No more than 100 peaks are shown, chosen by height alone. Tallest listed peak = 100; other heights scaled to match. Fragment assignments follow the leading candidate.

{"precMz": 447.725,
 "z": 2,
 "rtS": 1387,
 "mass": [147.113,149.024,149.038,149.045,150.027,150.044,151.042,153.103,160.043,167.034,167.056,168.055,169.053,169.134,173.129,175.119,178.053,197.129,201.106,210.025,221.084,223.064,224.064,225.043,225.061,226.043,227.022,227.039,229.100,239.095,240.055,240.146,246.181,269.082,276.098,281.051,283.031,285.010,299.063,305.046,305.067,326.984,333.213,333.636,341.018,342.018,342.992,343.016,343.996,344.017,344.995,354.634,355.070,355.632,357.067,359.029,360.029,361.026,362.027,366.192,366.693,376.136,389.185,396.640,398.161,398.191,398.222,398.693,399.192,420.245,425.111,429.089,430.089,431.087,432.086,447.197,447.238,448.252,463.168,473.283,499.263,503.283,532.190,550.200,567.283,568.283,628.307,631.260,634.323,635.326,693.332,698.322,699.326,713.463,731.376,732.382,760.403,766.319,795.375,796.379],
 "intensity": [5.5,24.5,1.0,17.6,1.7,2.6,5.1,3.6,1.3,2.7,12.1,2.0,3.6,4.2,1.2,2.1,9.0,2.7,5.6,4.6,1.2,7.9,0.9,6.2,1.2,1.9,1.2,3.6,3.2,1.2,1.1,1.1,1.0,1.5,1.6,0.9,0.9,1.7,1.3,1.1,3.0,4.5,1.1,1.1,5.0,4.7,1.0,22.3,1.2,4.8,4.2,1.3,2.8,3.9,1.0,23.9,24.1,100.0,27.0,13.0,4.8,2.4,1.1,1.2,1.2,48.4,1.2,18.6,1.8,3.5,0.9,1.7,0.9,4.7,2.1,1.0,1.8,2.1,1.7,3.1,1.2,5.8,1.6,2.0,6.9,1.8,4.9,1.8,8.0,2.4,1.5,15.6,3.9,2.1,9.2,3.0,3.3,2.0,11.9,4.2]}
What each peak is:
147.113: y1+
169.134: a2+
197.129: b2+
246.181: y2+
333.213: y3+
366.192: y7-CH4SO++
366.693: y7-CH4SO++ isotope
376.136: internal PMM[+15.9949]
389.185: y7-H2O++
398.191: y7++
398.693: y7++ isotope
399.192: y7++ 2nd isotope
420.245: y4+
463.168: internal PMM[+15.9949]S
503.283: y5-CH4SO+
550.200: internal PMM[+15.9949]SS
567.283: y5+
568.283: y5+ isotope
631.260: b6-H2O+
634.323: y6-CH4SO+
635.326: y6-CH4SO+ isotope
698.322: y6+
699.326: y6+ isotope
731.376: y7-CH4SO+
732.382: y7-CH4SO+ isotope
795.375: y7+
796.379: y7+ isotope
Shortlist:
* VPMM[+15.9949]SSVK (prob. 95%)
Modifications: oxidation on M4
Theoretical neutral mass: 893.4351 Da
Explained intensity: 31%
Bonds covered: 7 of 7
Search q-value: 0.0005
Protein match: Plasma protease C1 inhibitor (Serping1, P97290)
Location: 326-333
Species: Mus musculus
Order taken from the database: none

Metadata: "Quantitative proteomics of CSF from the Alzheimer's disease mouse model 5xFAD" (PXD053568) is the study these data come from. Derived from Mus musculus. Peptides were generated by digestion with trypsin. Instrument: Q Exactive HF; fragmentation: HCD.